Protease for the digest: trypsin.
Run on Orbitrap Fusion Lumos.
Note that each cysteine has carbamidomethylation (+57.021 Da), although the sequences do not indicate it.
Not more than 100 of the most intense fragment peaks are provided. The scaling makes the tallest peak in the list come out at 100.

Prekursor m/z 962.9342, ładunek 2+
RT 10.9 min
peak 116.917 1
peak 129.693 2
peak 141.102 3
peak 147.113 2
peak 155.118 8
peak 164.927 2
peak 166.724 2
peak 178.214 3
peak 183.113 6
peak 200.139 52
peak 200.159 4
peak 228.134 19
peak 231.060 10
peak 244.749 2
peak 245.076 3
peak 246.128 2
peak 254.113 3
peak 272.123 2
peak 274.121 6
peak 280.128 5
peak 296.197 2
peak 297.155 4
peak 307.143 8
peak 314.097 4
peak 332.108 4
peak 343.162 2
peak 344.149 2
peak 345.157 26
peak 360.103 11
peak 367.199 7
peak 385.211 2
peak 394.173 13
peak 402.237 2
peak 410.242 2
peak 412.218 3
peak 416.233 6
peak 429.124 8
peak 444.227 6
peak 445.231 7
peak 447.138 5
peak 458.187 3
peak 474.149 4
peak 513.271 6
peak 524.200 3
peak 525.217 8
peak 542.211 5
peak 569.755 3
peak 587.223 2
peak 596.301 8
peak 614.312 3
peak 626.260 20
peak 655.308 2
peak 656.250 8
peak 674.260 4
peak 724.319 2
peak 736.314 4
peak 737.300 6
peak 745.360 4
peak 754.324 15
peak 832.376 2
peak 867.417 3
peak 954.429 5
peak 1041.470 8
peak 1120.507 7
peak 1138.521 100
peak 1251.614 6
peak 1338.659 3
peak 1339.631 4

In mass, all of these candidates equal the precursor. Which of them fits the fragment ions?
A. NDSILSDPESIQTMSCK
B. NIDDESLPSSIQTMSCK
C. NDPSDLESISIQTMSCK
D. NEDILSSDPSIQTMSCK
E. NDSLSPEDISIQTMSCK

B, which is NIDDESLPSSIQTMSCK.

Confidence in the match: 99%
Peak annotations: 147.113 y1; 200.139 a2; 228.134 b2; 231.060 internal-DD; 245.076 internal-DE; 254.113 internal-PSS-H2O; 272.123 internal-PSS; 307.143 y2; 314.097 internal-DES-H2O; 332.108 internal-DES; 343.162 b3; 360.103 internal-DDE; 394.173 y3; 447.138 internal-DDES; 458.187 b4; 525.217 y4; 569.755 y10²⁺; 587.223 b5; 614.312 internal-PSSIQT; 626.260 y5; 656.250 b6-H2O; 674.260 b6; 736.314 y6-H2O; 737.300 y6-NH3; 754.324 y6; 867.417 y7; 954.429 y8; 1041.470 y9; 1120.507 y10-H2O; 1138.521 y10; 1251.614 y11; 1338.659 y12